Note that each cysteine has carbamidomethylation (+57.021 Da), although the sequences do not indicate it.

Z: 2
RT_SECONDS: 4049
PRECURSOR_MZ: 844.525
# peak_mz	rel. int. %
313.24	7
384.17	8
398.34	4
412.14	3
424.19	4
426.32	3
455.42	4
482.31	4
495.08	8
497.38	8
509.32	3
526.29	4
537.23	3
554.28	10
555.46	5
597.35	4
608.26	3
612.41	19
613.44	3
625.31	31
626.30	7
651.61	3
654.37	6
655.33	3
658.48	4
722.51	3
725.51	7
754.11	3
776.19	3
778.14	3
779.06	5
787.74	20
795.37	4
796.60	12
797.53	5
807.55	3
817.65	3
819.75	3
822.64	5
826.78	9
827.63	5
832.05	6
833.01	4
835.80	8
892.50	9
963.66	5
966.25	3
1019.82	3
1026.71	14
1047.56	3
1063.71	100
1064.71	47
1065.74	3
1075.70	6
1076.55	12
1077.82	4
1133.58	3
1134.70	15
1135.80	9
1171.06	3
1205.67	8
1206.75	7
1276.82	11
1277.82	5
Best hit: LQAVAAAPGIAIGPALVR
P(correct): 99%
Alternatives: -
Mods: none; Elemental formula: C77H134N22O20; Theoretical neutral mass: 1687.0145 Da; Intensity explained: 66%; Backbone bonds with an ion: 10 of 17; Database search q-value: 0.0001; Residues the ladder does not order: L1-A3, G9-I10, P14-R18
Annotation: 612.41: y6, 725.51: y7, 796.60: y8, 1063.71: y11, 1134.70: y12, 1205.67: y13, 1276.82: y14, 313.24: b3, 554.28: b6, 625.31: b7, 722.51: b8, 892.50: b10, 963.66: b11, 1076.55: b12, 1133.58: b13, 608.26: b7-NH3, 526.29: a6, 597.35: a7, 835.80: prec-H2O(2+), 613.44: y6 isotope, 626.30: b7 isotope, 797.53: y8 isotope, 1064.71: y11 isotope, 1135.80: y12 isotope, 1206.75: y13 isotope, 1277.82: y14 isotope

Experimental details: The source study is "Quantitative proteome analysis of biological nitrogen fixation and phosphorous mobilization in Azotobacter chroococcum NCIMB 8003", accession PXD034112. Protein digestion was performed with trypsin. MS instrument: Orbitrap Fusion | fragmentation: CID. Fragment masses are of low resolution, good to about 0.5 m/z.